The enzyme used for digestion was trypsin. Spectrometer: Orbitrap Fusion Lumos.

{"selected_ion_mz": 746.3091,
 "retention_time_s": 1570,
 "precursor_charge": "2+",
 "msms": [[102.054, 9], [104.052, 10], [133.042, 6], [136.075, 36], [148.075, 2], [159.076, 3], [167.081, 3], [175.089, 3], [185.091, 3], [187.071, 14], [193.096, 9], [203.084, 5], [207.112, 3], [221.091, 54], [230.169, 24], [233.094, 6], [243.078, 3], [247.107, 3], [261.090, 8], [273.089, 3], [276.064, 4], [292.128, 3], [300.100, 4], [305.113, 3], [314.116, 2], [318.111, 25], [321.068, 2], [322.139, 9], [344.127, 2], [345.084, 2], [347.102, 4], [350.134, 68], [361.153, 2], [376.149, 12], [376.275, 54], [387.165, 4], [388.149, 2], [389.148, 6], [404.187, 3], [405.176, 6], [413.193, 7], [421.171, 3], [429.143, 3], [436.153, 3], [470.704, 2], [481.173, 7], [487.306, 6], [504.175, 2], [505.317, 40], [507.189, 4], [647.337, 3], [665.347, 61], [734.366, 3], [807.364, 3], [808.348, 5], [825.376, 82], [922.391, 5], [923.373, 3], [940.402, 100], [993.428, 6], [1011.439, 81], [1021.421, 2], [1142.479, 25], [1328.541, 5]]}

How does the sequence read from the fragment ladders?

Precursor record: m/z 746.3091 | charge 2+ | neutral mass 1490.604 Da.

y ions: C-terminus first, starting mass water plus a proton (19.018):
y1 376.275: +357.257 = K(+229.16)
y2 505.317: +129.042 = E
y3 665.347: +160.030 = C(+57.02)
y4 825.376: +160.029 = C(+57.02)
y5 940.402: +115.026 = D
y6 1011.439: +71.037 = A
y7 1142.479: +131.040 = M
y(n) 1328.541: +186.062 = tentatively W, or A + D, or E + G, order unknown
Remainder from the last y ion to MH+: 163.07 = Y

b series (read from the N-terminus; start 1.007, a proton):
b2 221.091: +220.084 = tentatively G + Y, order unknown
b3 350.134: +129.043 = E
b4 481.173: +131.039 = M

Between the cleavages of b 221.091 and y 1328.541, by the precursor mass: 57.01 = G

Sequence matched: YGEMADC(cam)C(cam)EK(tmt) (theoretical mass 1490.604 Da).

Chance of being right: 0.99
Peak identities: [(102.054, "immonium E"), (104.052, "immonium M"), (133.042, "immonium C(cam)"), (136.075, "immonium Y"), (159.076, "int GE-28"), (175.089, "int MA-28"), (187.071, "int GE"), (193.096, "a(2)"), (203.084, "int MA"), (221.091, "b(2)"), (230.169, "tag ion"), (233.094, "int EM-28"), (243.078, "int EM-18"), (261.090, "int EM"), (276.064, "int DC(cam)"), (300.100, "int GEM-18"), (318.111, "int GEM"), (321.068, "int C(cam)C(cam)"), (322.139, "a(3)"), (347.102, "int ADC(cam)"), (350.134, "b(3)"), (376.275, "y(1)"), (389.148, "int GEMA"), (470.704, "y(5)^2+"), (481.173, "b(4)"), (487.306, "y(2)-18"), (505.317, "y(2)"), (647.337, "y(3)-18"), (665.347, "y(3)"), (807.364, "y(4)-18"), (808.348, "y(4)-17"), (825.376, "y(4)"), (922.391, "y(5)-18"), (923.373, "y(5)-17"), (940.402, "y(5)"), (993.428, "y(6)-18"), (1011.439, "y(6)"), (1142.479, "y(7)"), (1328.541, "y(9)")]